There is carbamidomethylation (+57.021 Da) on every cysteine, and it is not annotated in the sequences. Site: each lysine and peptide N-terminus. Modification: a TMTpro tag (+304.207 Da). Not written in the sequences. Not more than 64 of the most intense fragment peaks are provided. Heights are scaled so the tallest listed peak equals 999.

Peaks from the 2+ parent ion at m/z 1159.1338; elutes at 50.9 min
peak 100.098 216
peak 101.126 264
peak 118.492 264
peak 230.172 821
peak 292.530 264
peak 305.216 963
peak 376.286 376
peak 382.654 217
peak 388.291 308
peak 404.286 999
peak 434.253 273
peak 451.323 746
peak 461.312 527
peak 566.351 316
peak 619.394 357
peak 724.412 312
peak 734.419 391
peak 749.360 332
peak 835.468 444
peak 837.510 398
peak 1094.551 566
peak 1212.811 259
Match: VGWSTMQASLDLGTDK (confidence 0.90)
Molecular formula: C89[13C]14H167N21[15N]4O32S
Backbone bonds with an ion: 8 of 15
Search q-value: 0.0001
From protein: ATP-dependent RNA helicase DDX1 (Ddx1, Q91VR5)
Protein positions: 147-162
Protein's organism: Mus musculus
Order not fixed by the main ion series: W3-S4, M6-D11, G13-T14
Fragment annotation:
peak 100.098 216 [n/a]
peak 101.126 264 [n/a]
peak 118.492 264 [n/a]
peak 230.172 821 [n/a]
peak 292.530 264 [n/a]
peak 305.216 963 [whole tag]
peak 376.286 376 [a1]
peak 382.654 217 [n/a]
peak 388.291 308 [n/a]
peak 404.286 999 [b1]
peak 434.253 273 [n/a]
peak 451.323 746 [y1]
peak 461.312 527 [b2]
peak 566.351 316 [y2]
peak 619.394 357 [a3]
peak 724.412 312 [y4]
peak 734.419 391 [b4]
peak 749.360 332 [n/a]
peak 835.468 444 [b5]
peak 837.510 398 [y5]
peak 1094.551 566 [n/a]
peak 1212.811 259 [n/a]

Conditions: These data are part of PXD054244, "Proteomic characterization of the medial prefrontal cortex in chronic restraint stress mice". Sampled organism(s): Mus musculus. The sample: material: medial prefrontal cortex. The sample was digested using trypsin. Instrument: Orbitrap Fusion Lumos.